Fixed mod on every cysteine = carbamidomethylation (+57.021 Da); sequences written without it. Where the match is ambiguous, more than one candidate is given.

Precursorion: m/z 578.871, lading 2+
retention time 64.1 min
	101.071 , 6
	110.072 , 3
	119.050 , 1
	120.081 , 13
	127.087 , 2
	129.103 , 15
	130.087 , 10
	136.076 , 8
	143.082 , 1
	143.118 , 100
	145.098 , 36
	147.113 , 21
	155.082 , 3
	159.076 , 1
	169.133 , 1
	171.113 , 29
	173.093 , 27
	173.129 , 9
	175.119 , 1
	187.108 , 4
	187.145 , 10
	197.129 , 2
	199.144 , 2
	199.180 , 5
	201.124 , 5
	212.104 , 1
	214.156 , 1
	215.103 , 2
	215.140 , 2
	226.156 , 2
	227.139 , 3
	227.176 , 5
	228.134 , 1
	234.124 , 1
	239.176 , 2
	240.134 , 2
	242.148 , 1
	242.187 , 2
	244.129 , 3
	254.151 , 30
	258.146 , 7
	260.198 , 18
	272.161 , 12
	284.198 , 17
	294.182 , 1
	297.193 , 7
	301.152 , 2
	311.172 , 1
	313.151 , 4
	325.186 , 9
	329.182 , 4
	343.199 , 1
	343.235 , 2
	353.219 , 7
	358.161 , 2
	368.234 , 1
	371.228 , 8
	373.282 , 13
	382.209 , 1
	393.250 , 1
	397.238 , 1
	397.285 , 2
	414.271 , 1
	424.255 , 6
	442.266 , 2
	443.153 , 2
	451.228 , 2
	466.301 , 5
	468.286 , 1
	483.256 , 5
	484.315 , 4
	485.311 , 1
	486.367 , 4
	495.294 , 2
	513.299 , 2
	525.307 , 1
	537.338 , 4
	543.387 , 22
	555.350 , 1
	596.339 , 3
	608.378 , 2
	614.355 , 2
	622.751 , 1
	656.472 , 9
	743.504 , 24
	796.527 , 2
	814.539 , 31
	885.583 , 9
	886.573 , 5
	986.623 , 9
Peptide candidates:
  GITAASIGLLLK (99%)
Calculated monoisotopic mass: 1155.7227 Da
Intensity explained: 80%
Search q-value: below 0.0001
Precursor neutral mass: 1155.727 Da
Ions assigned: y1-H2O 129.103, y1-NH3 130.087, internal AA 143.082, a2 143.118, internal TA-CO 145.098, y1 147.113, internal TA-H2O 155.082, internal AS 159.076, b2 171.113, internal TA 173.093, internal SI-CO 173.129, internal IT-CO 187.145, internal IT-H2O 197.129, internal LL-CO 199.180, internal SI 201.124, internal IT 215.140, internal LL 227.176, internal SIG-H2O 240.134, y2-H2O 242.187, internal TAA 244.129, b3-H2O 254.151, internal SIG 258.146, y2 260.198, b3 272.161, internal IGL 284.198, b4-H2O 325.186, internal ASIG 329.182, b4 343.199, internal SIGL 371.228, y3 373.282, internal IGLL 397.285, b6-H2O 483.256, y4 486.367, y5 543.387, b7-H2O 596.339, b7 614.355, y6 656.472, y7 743.504, y8-H2O 796.527, y8 814.539, y9 885.583, y10 986.623

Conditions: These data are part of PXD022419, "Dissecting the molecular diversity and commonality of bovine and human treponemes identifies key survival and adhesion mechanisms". The sample: material: cell pellet. Peptides were generated by digestion with trypsin. Acquired on Q Exactive.